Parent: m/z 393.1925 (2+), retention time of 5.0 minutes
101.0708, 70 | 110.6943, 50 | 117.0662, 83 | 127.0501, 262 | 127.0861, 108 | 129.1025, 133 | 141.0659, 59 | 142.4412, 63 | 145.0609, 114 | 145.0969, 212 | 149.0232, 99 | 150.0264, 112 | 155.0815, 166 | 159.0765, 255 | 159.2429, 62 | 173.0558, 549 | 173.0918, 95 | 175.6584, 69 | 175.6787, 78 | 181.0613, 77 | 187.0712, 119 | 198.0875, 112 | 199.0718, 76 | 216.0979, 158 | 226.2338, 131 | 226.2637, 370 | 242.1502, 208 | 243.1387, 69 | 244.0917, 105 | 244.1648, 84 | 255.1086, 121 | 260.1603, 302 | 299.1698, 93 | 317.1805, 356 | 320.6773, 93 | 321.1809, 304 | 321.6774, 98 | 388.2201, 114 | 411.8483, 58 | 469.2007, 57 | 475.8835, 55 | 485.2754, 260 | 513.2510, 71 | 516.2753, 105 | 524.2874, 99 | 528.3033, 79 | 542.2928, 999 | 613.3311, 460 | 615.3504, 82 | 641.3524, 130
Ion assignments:
m/z 260.1603: y2
m/z 317.1805: y3
m/z 388.2201: y4
m/z 485.2754: y5
m/z 243.1387: y5++
m/z 542.2928: y6
m/z 613.3311: y7
m/z 173.0558: b2
m/z 244.0917: b3
m/z 469.2007: b6
m/z 129.1025: y1-H2O
m/z 242.1502: y2-H2O
m/z 299.1698: y3-H2O
m/z 145.0609: a2
m/z 216.0979: a3
m/z 127.0861: int. GP-CO
m/z 155.0815: int. GP
m/z 159.0765: int. DA-CO
m/z 187.0712: int. DA
Candidate: GDAGPAGP(ox)K
Estimated probability: 75%
Could also be: none close

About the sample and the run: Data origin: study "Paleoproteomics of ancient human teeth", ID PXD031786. Sample source (organism): Homo sapiens. Recorded for this sample: material: ancient tooth. Protein digestion was performed with trypsin. Acquisition was done on Orbitrap Exploris 480.